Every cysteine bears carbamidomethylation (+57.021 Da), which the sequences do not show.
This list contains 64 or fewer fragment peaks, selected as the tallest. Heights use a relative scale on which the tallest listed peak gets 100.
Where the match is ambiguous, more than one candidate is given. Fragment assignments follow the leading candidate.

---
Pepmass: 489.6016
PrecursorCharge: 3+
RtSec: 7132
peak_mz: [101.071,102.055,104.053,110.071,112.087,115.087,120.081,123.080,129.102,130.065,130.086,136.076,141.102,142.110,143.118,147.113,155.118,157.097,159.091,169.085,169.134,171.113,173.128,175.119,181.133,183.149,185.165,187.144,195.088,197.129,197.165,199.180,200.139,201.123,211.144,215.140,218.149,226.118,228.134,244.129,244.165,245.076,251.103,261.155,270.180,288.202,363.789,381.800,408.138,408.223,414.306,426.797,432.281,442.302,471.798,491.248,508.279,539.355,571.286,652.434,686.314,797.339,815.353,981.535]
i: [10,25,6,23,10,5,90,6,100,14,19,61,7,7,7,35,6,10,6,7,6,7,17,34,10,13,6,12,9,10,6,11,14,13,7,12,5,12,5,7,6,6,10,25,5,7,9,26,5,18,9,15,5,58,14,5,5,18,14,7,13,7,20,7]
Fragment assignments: imm E = 102.055, imm F = 120.081, y1-H2O = 129.102, y1-NH3 = 130.086, imm Y = 136.076, y1 = 147.113, int. IS-CO = 173.128, int. LP-CO = 183.149, int. IS = 201.123, int. LP = 211.144, y2-NH3 = 244.129, int. ED = 245.076, y2 = 261.155, b5^2 = 270.180, int. EDY = 408.138, y3 = 408.223, a4 = 414.306, b4 = 442.302, b5 = 539.355, y4 = 571.286, b6 = 652.434, y5 = 686.314, y6-H2O = 797.339, y6 = 815.353
Possible identities:
1. KISLPIEDYFNK, 99%
Calculated mass: 1465.7817 Da
Share of listed intensity explained: 60%
Protein: Origin recognition complex subunit 3 (ORC3, Q9UBD5)
Location: 21-32
Neutral mass: 1465.783 Da
Order taken from the database: K1-L4

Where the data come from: Sample origin: Homo sapiens. Experimental condition: strain: primary erythroid progenitor (CFU-E) cells; material: whole cell lysate; clinical group: healthy donor; treatment: unstimulated, growth factor deprived; method: label-free LC-MS/MS, Q Exactive. The proteins were cleaved with trypsin. Tandem mass spectra were obtained by HCD.